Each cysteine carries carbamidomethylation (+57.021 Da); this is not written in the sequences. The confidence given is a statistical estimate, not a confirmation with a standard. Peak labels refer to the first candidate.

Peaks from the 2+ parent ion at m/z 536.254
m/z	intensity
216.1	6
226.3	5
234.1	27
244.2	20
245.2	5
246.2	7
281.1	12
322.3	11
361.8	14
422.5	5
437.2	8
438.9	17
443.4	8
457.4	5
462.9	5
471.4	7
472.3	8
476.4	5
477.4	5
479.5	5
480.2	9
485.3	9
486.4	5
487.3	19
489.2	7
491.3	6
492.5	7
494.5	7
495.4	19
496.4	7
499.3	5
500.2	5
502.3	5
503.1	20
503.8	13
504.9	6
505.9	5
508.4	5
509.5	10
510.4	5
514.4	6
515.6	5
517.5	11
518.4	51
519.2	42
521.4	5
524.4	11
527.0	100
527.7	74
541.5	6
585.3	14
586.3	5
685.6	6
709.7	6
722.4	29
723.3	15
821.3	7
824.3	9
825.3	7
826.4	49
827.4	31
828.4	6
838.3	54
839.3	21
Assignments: 234.1 -> y2, 322.3 -> a2, 361.8 -> y6^2+, 487.3 -> b3, 527.0 -> precursor-H2O^2+, 585.3 -> y5, 586.3 -> y5 isotope, 722.4 -> y6, 838.3 -> b6, 839.3 -> b6 isotope
Candidates, best first:
1. WYHHVDSK (0.99)
Calculated mass: 1070.4934 Da
Backbone bonds with an ion: 3 of 7
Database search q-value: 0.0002
From protein: Uncharacterized protein (A0A8W8IC03)
Protein positions: 248-255
Organism: Magallana gigas
Measured neutral mass: 1070.493 Da
Order not fixed by the main ion series: W1-Y2, H4-D6, S7-K8

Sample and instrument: The sample comes from Magallana gigas. Recorded for this sample: material: gill mitochondria; extract: phosphoprotein-enriched mitochondrial proteins. Protease used: trypsin. Low-resolution MS/MS; allow 0.5 m/z on fragment masses.